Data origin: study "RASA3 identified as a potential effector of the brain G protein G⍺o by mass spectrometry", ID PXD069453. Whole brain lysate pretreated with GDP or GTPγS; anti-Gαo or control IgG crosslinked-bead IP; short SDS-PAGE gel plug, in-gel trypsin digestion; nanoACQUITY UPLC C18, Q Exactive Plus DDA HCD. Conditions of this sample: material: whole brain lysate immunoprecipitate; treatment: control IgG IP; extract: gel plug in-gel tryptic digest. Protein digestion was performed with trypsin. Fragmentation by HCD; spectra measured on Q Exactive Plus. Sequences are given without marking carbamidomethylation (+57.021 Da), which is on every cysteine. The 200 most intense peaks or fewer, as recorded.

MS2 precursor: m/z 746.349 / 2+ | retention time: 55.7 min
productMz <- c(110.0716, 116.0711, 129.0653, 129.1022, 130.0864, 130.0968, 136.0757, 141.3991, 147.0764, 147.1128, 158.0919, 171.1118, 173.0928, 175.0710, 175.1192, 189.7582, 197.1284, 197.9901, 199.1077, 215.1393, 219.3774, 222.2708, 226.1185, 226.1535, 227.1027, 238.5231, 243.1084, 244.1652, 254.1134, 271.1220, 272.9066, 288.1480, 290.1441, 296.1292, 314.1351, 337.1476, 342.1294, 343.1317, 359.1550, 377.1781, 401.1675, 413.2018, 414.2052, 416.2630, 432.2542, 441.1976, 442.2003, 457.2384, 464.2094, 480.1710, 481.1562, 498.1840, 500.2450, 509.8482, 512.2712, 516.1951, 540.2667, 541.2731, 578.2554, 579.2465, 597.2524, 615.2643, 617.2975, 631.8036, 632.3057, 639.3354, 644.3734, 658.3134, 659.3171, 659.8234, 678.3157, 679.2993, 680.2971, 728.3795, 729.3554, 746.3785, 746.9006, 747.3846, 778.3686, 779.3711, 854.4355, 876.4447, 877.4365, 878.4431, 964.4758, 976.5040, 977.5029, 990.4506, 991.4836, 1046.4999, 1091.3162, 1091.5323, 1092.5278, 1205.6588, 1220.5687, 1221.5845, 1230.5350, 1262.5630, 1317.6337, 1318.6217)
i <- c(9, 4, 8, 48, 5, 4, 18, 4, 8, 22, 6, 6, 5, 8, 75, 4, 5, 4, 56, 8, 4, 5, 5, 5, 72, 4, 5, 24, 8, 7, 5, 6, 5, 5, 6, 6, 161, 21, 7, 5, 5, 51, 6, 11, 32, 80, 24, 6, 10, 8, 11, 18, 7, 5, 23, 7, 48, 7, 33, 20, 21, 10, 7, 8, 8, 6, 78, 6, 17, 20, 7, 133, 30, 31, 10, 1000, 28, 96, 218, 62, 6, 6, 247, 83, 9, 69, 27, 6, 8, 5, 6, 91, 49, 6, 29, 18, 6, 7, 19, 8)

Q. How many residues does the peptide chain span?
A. 14 amino acid residues.

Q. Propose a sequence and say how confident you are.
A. SSPEDVVVTNSSN(+0.98)R (confidence 0.99)

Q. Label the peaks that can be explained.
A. y1 = 175.1192; y2 = 290.1441; y3 = 377.1781; y4 = 464.2094; y5 = 578.2554; y6 = 679.2993; y7 = 778.3686; y8 = 877.4365; y9 = 976.5040; y10 = 1091.5323; y11 = 1220.5687; y12 = 1317.6337; y12^2 = 659.3171; b2 = 175.0710; b4 = 401.1675; b5 = 516.1951; b6 = 615.2643; y1-NH3 = 158.0919; b3-H2O = 254.1134; b5-H2O = 498.1840; b6-H2O = 597.2524; a2 = 147.0764; int. PE-CO = 199.1077; int. PE = 227.1027; int. SPE = 314.1351; int. PED = 342.1294; int. PEDV = 441.1976; int. PEDVV = 540.2667; int. PEDVVV = 639.3354; int. PED isotope = 343.1317; int. PEDV isotope = 442.2003; int. PEDVV isotope = 541.2731; y12^2 isotope = 659.8234; y6 isotope = 680.2971; y7 isotope = 779.3711; y8 isotope = 878.4431; y9 isotope = 977.5029; y10 isotope = 1092.5278

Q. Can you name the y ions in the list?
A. y1, y2, y3, y4, y5, y6, y7, y8, y9, y10, y11 and y12.